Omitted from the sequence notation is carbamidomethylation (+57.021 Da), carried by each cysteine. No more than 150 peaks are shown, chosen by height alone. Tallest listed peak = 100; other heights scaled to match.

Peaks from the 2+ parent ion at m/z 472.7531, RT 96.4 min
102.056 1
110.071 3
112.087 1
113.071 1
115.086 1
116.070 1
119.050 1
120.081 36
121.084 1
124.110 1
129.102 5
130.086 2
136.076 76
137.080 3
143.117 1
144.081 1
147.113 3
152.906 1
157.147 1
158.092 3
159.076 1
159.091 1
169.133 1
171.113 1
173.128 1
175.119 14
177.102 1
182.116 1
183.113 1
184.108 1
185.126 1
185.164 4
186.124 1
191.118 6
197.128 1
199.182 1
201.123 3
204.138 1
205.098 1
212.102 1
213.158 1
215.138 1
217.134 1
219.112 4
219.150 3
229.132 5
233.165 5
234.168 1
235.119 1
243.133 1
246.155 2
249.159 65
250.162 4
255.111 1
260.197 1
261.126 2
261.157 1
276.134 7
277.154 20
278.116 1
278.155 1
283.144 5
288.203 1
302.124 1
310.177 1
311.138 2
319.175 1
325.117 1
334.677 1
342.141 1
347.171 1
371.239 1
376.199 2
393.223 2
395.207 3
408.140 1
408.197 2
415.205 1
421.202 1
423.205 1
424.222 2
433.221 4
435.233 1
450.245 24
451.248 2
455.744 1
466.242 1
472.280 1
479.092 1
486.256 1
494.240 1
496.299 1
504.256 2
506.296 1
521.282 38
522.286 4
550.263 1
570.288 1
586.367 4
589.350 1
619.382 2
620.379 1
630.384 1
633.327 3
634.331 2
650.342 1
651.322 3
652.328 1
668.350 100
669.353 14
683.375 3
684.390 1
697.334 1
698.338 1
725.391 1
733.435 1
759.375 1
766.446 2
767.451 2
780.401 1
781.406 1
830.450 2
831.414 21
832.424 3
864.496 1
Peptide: LYFAGFAR
Est. probability: 99%
Elemental formula: C47H65N11O10; Theoretical neutral mass: 943.4916 Da; Error: +0.1 ppm; Cleavages seen: 7 of 7; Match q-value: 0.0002; Protein: Calcineurin B homologous protein 2 (Chp2, Q9D869); Position in protein: 78-85; Organism: Mus musculus; Neutral mass: 943.492 Da; Stretches of unproven order: none
Fragment assignments: immonium R-NH3 112.09, immonium F 120.08, immonium F isotope 121.08, immonium Y 136.08, immonium Y isotope 137.08, y1-NH3 158.09, y1 175.12, internal GF-CO 177.10, internal FA-CO 191.12, internal GF 205.10, internal FA 219.11, y2-NH3 229.13, y2 246.16, a2 249.16, a2 isotope 250.16, internal FAG 276.13, b2 277.15, b2 isotope 278.16, internal YF-CO 283.14, internal YF 311.14, y6²⁺ 334.68, internal AGFA 347.17, y3-NH3 376.20, y3 393.22, internal FAGF 423.21, b3 424.22, y4-NH3 433.22, y4 450.25, y4 isotope 451.25, y5-NH3 504.26, y5 521.28, y5 isotope 522.29, y6-NH3 651.32, y6-NH3 isotope 652.33, y6 668.35, y6 isotope 669.35, y7 831.41, y7 isotope 832.42

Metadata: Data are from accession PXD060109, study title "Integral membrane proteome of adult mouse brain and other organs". The sample analysed here came from Mus musculus. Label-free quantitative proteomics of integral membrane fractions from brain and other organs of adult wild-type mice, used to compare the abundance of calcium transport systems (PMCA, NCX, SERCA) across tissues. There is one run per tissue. Sample conditions: genotype: wild type; material: intestine; extract: integral membrane fraction (carbonate-extracted); time: adult. Protein digestion was performed with trypsin.